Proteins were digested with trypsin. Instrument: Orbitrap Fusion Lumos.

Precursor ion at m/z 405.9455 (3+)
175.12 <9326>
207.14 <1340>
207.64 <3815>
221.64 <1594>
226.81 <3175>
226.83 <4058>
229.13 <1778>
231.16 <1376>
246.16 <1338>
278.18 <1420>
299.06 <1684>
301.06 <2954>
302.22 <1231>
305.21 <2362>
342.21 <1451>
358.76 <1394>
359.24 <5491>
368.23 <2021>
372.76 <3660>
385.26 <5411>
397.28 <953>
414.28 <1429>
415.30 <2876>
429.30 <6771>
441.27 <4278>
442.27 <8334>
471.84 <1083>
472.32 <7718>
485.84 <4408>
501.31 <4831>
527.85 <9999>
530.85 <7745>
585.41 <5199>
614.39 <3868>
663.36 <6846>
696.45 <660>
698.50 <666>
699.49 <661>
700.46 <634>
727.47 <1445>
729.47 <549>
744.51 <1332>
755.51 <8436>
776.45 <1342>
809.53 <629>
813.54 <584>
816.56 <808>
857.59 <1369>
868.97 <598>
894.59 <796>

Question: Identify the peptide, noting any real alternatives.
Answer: (tmtpro)-RGLLILAR
Certainty: 0.99
Next best: none close

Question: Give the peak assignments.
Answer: [(175.12, "y1"), (246.16, "y2"), (359.24, "y3"), (472.32, "y4"), (585.41, "y5"), (698.50, "y6"), (755.51, "y7"), (231.16, "b1^2"), (744.51, "b4"), (372.76, "b4^2"), (857.59, "b5"), (429.30, "b5^2"), (485.84, "b6^2"), (229.13, "y2-NH3"), (342.21, "y3-NH3"), (501.31, "b2-NH3"), (614.39, "b3-NH3"), (727.47, "b4-NH3"), (397.28, "int. GLLI"), (305.21, "whole tag")]

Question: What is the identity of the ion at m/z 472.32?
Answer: m/z 472.32, ion y4, the last 4 residues (ILAR), charge 1+.

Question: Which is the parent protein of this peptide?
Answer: Probable O-linked GlcNAc transferase (Bd3840, Q6MGT2), residues 173 to 180.

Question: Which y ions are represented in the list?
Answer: y1, y2, y3, y4, y5, y6 and y7.

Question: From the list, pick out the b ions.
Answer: b1, b4, b5 and b6.